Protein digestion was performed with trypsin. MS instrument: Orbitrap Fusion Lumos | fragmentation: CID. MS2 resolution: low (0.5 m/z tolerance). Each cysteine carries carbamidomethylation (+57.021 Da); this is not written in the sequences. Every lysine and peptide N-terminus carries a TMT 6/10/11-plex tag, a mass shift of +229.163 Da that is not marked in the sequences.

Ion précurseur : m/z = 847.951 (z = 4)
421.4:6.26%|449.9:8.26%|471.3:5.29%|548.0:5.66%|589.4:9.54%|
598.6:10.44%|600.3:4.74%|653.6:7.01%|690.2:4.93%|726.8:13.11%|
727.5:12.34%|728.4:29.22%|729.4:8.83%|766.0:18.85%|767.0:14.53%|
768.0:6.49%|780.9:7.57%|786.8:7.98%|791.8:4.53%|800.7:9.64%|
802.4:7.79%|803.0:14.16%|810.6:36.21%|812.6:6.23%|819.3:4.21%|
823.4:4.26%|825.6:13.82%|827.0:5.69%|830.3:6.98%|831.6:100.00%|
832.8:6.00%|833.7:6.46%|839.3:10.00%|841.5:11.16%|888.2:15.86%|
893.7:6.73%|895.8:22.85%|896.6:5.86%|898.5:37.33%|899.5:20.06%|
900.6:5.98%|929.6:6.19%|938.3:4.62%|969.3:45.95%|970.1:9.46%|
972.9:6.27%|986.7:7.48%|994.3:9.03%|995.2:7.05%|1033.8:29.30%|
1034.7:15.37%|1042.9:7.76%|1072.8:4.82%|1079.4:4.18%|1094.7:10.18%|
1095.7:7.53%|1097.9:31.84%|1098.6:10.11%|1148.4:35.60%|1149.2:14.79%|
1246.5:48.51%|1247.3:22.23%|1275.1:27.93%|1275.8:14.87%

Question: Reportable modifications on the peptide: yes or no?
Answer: No, there is none to report.

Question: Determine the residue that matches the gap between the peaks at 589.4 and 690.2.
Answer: It works out to 100.8, which fits threonine (T) (residue mass 101.0).

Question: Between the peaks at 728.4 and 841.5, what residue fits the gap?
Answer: Gap of 113.1 observed, consistent with residue mass 113.1 for leucine or isoleucine (L/I).

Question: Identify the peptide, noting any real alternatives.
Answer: LQEQLGPVTQEFWANLEKETDWLR
How sure: 99%

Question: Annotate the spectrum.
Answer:
- 449.9: b6++
- 471.3: b2
- 589.4: y4
- 600.3: b3
- 690.2: y5
- 728.4: b4
- 729.4: b4 M+1
- 766.0: y16+++
- 800.7: b12++
- 819.3: y6
- 823.4: b5-H2O
- 831.6: y18+++
- 841.5: b5
- 893.7: b13++
- 895.8: y12++
- 898.5: b6
- 899.5: b6 M+1
- 969.3: y13++
- 1033.8: y14++ or b16-H2O++
- 1094.7: b8
- 1095.7: b8 M+1
- 1097.9: y15++
- 1148.4: y16++
- 1246.5: y18++
- 1275.1: y19++